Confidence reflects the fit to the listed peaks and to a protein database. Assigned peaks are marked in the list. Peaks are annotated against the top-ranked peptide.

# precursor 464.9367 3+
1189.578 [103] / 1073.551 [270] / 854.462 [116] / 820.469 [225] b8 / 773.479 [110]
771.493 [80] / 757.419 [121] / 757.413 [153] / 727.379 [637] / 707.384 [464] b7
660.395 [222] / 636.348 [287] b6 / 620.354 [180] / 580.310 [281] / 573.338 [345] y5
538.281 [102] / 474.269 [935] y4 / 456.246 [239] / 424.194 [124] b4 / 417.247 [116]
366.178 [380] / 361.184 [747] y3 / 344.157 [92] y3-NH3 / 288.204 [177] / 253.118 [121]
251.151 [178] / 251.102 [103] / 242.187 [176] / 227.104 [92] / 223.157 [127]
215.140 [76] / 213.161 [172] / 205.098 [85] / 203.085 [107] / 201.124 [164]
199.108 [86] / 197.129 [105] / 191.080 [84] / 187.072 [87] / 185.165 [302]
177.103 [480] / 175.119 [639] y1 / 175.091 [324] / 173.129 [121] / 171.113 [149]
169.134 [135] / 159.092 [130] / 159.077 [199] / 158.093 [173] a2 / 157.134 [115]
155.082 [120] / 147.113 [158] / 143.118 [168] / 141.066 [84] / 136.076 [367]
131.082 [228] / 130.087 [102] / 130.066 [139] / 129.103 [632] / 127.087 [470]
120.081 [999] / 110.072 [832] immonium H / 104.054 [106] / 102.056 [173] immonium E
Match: ANTHLVALVIGER, probability 0.99
Formula: C61H105N19O18 | Precursor error: -0.2 ppm | Bond coverage: 7 of 12 | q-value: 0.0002 | From protein: Oxygen-dependent choline dehydrogenase (betA3, A0ABY3ZDF7) | Residues: 498-510 | Species: Streptomyces rimosus | Observed mass: 1391.788 Da

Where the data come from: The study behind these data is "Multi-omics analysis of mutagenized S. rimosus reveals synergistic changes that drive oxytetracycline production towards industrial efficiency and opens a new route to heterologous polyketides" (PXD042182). Source species: Streptomyces rimosus subsp. rimosus. Recorded for this sample: material: cells. Proteolysis: trypsin. Instrument = Q Exactive HF. Fragment peaks have been charge-reduced to 1+ wherever their charge could be determined.